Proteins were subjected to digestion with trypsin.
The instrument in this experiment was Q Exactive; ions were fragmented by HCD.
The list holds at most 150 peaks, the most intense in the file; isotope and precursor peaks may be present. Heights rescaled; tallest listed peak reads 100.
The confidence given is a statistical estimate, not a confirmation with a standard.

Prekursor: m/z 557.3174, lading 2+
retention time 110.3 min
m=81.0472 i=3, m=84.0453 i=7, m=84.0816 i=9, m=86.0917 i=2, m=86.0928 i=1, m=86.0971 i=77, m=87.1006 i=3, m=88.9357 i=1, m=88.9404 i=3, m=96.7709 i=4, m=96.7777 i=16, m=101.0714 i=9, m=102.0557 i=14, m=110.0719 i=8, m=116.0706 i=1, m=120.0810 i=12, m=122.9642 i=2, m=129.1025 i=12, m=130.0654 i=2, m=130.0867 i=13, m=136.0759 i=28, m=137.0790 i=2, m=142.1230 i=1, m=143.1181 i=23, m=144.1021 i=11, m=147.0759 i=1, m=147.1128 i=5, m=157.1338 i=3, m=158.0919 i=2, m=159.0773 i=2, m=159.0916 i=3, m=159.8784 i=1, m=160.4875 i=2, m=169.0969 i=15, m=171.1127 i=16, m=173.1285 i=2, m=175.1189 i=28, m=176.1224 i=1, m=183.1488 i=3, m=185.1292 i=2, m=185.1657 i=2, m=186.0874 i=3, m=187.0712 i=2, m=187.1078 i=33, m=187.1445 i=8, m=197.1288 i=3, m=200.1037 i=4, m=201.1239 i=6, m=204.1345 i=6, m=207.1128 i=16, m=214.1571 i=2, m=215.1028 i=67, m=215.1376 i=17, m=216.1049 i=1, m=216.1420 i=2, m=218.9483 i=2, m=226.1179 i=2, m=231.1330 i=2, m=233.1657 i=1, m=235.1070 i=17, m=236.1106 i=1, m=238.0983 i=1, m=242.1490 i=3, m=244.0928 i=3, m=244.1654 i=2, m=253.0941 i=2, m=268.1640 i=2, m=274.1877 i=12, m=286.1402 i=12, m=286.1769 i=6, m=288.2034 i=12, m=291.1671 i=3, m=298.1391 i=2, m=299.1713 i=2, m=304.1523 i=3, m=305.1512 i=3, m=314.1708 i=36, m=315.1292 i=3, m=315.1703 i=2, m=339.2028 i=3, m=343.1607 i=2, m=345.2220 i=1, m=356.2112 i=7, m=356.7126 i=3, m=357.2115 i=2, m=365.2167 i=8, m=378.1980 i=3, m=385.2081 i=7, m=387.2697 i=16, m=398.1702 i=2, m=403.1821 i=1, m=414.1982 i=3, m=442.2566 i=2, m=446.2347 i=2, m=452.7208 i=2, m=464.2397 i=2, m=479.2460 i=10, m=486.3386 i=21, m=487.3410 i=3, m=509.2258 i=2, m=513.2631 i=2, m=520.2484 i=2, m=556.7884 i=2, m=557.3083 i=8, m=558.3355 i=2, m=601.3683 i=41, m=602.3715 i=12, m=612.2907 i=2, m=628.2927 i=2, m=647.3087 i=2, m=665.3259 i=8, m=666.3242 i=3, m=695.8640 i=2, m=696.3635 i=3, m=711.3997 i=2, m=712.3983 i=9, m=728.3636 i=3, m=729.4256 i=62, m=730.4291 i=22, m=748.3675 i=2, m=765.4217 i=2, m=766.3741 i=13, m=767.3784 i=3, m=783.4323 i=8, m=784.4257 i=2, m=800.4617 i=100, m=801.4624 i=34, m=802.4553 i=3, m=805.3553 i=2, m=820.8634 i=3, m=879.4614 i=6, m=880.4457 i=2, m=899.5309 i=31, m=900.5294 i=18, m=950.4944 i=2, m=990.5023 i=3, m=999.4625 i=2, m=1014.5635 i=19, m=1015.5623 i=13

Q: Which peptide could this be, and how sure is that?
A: VDVAQDVIVR
Confidence: near certain

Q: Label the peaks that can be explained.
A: y1 +R 175.12 | y2 +V 274.19 | y3 +I 387.27 | y4 +V 486.34 | y5 +D 601.37 | y6 +Q 729.43 | y6(2+) 365.22 | y7 +A 800.46 | y8 +V 899.53 | y9 +D 1014.56 | b2 +VD 215.10 | b3 +V 314.17 | b4 +A 385.21 | b5 +Q 513.26 | b6 +D 628.29 | y1-NH3 158.09 | y6-NH3 712.40 | y6-H2O(2+) 356.21 | y7-NH3 783.43 | a2 187.11 | a3 286.18 | a4 357.21 | precursor(2+) 557.31 | internal VA-CO 143.12 | internal VA 171.11 | internal AQ 200.10 | internal QD 244.09 | internal DVA 286.14 | internal VAQ 299.17 | internal AQD 315.13 | internal QDV 343.16 | internal DVAQ 414.20 | imm(Q-NH3) 84.05 | imm(L/I) 86.10 | imm(Q) 101.07 | imm(L/I)+i 87.10 | y1+i 176.12 | b2+i 216.10 | b3+i 315.17 | y6-H2O(2+)+i 356.71 | y4+i 487.34 | y5+i 602.37 | y6+i 730.43 | y7-NH3+i 784.43 | y7+i 801.46 | y7+2i 802.46 | y8+i 900.53 | y9+i 1015.56